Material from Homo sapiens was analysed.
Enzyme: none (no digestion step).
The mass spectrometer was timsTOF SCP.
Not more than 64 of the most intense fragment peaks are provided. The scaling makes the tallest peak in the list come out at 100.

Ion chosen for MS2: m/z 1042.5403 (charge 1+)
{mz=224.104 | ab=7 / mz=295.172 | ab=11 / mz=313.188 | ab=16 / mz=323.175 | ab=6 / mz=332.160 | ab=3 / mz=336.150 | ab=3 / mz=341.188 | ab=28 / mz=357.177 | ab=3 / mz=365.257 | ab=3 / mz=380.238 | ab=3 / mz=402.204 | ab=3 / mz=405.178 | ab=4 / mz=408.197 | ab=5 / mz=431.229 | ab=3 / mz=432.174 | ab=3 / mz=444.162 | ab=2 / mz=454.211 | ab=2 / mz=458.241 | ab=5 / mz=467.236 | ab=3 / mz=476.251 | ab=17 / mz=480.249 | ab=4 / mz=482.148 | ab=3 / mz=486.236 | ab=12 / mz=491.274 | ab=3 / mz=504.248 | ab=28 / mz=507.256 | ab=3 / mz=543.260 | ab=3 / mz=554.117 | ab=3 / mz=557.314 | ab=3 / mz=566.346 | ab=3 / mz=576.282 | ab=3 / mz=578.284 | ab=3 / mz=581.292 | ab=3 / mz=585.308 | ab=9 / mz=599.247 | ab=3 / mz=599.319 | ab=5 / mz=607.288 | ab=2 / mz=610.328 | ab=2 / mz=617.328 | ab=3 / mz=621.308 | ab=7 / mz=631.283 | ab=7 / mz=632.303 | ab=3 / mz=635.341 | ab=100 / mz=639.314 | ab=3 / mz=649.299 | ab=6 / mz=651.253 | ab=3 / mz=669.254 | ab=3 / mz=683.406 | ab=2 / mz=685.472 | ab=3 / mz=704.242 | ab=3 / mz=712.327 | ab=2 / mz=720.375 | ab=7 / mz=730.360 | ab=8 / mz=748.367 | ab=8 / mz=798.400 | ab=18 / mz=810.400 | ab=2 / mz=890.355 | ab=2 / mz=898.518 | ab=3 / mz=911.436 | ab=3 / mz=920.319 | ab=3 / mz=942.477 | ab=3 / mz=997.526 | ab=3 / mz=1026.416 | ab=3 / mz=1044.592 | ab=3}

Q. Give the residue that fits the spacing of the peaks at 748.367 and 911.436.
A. The peaks are 163.069 apart, matching tyrosine (Y) with residue mass 163.063.

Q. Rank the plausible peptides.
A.
1. MLYPGSVYL (99%)

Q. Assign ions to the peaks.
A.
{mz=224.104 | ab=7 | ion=n/a / mz=295.172 | ab=11 | ion=y2 / mz=313.188 | ab=16 | ion=n/a / mz=323.175 | ab=6 | ion=n/a / mz=332.160 | ab=3 | ion=n/a / mz=336.150 | ab=3 | ion=n/a / mz=341.188 | ab=28 | ion=internal PGSV / mz=357.177 | ab=3 | ion=n/a / mz=365.257 | ab=3 | ion=n/a / mz=380.238 | ab=3 | ion=n/a / mz=402.204 | ab=3 | ion=n/a / mz=405.178 | ab=4 | ion=internal YPGS / mz=408.197 | ab=5 | ion=b3 / mz=431.229 | ab=3 | ion=internal LYPG / mz=432.174 | ab=3 | ion=n/a / mz=444.162 | ab=2 | ion=n/a / mz=454.211 | ab=2 | ion=n/a / mz=458.241 | ab=5 | ion=n/a / mz=467.236 | ab=3 | ion=n/a / mz=476.251 | ab=17 | ion=n/a / mz=480.249 | ab=4 | ion=n/a / mz=482.148 | ab=3 | ion=n/a / mz=486.236 | ab=12 | ion=n/a / mz=491.274 | ab=3 | ion=n/a / mz=504.248 | ab=28 | ion=internal PGSVY / mz=507.256 | ab=3 | ion=n/a / mz=543.260 | ab=3 | ion=n/a / mz=554.117 | ab=3 | ion=n/a / mz=557.314 | ab=3 | ion=n/a / mz=566.346 | ab=3 | ion=n/a / mz=576.282 | ab=3 | ion=n/a / mz=578.284 | ab=3 | ion=n/a / mz=581.292 | ab=3 | ion=n/a / mz=585.308 | ab=9 | ion=n/a / mz=599.247 | ab=3 | ion=n/a / mz=599.319 | ab=5 | ion=n/a / mz=607.288 | ab=2 | ion=n/a / mz=610.328 | ab=2 | ion=n/a / mz=617.328 | ab=3 | ion=y6-H2O / mz=621.308 | ab=7 | ion=a6 / mz=631.283 | ab=7 | ion=b6-H2O / mz=632.303 | ab=3 | ion=n/a / mz=635.341 | ab=100 | ion=y6 / mz=639.314 | ab=3 | ion=n/a / mz=649.299 | ab=6 | ion=b6 / mz=651.253 | ab=3 | ion=n/a / mz=669.254 | ab=3 | ion=n/a / mz=683.406 | ab=2 | ion=n/a / mz=685.472 | ab=3 | ion=n/a / mz=704.242 | ab=3 | ion=n/a / mz=712.327 | ab=2 | ion=n/a / mz=720.375 | ab=7 | ion=a7 / mz=730.360 | ab=8 | ion=b7-H2O / mz=748.367 | ab=8 | ion=b7 / mz=798.400 | ab=18 | ion=y7 / mz=810.400 | ab=2 | ion=n/a / mz=890.355 | ab=2 | ion=n/a / mz=898.518 | ab=3 | ion=n/a / mz=911.436 | ab=3 | ion=b8 / mz=920.319 | ab=3 | ion=n/a / mz=942.477 | ab=3 | ion=n/a / mz=997.526 | ab=3 | ion=n/a / mz=1026.416 | ab=3 | ion=n/a / mz=1044.592 | ab=3 | ion=n/a}

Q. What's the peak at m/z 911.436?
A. The peak at m/z 911.436 is b8: the first 8 residues (MLYPGSVY), charge 1+.

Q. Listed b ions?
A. b3, b6, b7 and b8.

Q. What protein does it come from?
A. Phosphatidylserine lipase ABHD16A (ABHD16A, O95870), residues 220 to 228.

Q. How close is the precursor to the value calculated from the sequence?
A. Calc. m/z 1042.5278, error +12.0 ppm.